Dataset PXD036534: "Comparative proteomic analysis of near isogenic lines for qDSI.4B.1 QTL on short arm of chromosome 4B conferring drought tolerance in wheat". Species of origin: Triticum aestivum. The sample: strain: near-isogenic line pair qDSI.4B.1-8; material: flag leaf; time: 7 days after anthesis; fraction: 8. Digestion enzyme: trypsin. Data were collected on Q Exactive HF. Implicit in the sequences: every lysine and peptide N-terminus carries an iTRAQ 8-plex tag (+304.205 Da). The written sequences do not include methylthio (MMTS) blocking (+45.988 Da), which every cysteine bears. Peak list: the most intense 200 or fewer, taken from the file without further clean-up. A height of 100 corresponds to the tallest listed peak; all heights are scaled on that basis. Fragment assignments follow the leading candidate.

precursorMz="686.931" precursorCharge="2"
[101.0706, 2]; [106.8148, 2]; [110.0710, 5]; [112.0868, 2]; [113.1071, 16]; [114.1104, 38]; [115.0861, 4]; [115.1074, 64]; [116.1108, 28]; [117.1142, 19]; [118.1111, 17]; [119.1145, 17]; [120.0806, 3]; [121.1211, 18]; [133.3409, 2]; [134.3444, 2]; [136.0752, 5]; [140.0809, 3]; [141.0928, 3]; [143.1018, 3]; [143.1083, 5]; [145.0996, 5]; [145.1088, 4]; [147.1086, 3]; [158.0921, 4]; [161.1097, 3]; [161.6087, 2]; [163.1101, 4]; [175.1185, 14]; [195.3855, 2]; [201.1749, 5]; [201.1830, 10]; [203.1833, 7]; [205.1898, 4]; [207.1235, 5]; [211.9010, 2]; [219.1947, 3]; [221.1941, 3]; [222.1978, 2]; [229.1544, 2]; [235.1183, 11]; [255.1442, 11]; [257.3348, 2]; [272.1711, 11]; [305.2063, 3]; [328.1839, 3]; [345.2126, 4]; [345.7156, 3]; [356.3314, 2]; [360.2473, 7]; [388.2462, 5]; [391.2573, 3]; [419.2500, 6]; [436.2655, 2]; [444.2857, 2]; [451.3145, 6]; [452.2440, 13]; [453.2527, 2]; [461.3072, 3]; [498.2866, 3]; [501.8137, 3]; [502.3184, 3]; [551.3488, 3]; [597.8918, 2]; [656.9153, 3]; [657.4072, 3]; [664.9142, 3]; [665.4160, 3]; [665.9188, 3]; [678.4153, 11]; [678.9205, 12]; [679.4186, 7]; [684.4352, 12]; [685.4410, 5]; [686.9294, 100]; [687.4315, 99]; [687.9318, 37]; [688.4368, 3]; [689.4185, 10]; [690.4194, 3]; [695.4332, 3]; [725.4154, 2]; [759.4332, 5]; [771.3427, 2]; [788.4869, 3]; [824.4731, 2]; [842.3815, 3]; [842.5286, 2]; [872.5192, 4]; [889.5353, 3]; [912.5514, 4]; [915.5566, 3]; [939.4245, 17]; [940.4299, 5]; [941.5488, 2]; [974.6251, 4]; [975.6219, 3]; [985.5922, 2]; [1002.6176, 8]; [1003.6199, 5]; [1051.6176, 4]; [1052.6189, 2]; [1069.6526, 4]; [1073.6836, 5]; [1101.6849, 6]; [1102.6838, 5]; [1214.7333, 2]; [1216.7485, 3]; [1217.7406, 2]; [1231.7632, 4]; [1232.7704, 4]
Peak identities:
- prec(2+), 686.9294
- prec(2+) 13C, 687.4315
- tag reporter, 115.1074
- tag reporter, 114.1104
- prec(2+) 13C2, 687.9318
- tag reporter, 116.1108
- tag reporter, 117.1142
- tag reporter, 121.1211
- tag reporter, 118.1111
- tag reporter, 119.1145
- tag reporter, 113.1071
- y1, 175.1185
- y6, 684.4352
- prec-NH3(2+) 13C, 678.9205
- y2-NH3, 255.1442
- y2, 272.1711
- prec-NH3(2+), 678.4153
- b3, 689.4185
- b6, 1002.6176
- prec-NH3(2+) 13C2, 679.4186
- b7, 1101.6849
- b7 13C, 1102.6838
- y6 13C, 685.4410
- b6 13C, 1003.6199
- a6, 974.6251
- b5-NH3, 872.5192
- y8, 912.5514
- y1-NH3, 158.0921
- b3 13C, 690.4194
- int LDV, 328.1839
- b5, 889.5353
- b7(2+), 551.3488
- b6(2+) 13C, 502.3184
- prec(2+) 13C3, 688.4368
- b6(2+), 501.8137
- b1, 461.3072
- a6 13C, 975.6219
- b4, 788.4869
- b5-H2O(2+), 436.2655
- R-NH3 immonium, 112.0868
- b6-NH3, 985.5922
Ranking:
* RLDVTLVPR, probability 99%
Elemental formula: C54[13C]7H109N18[15N]O16 | Monoisotopic mass: 1371.8505 Da | Intensity explained: 70% | Bonds covered: 7 of 8 | Stretches of unproven order: L2-D3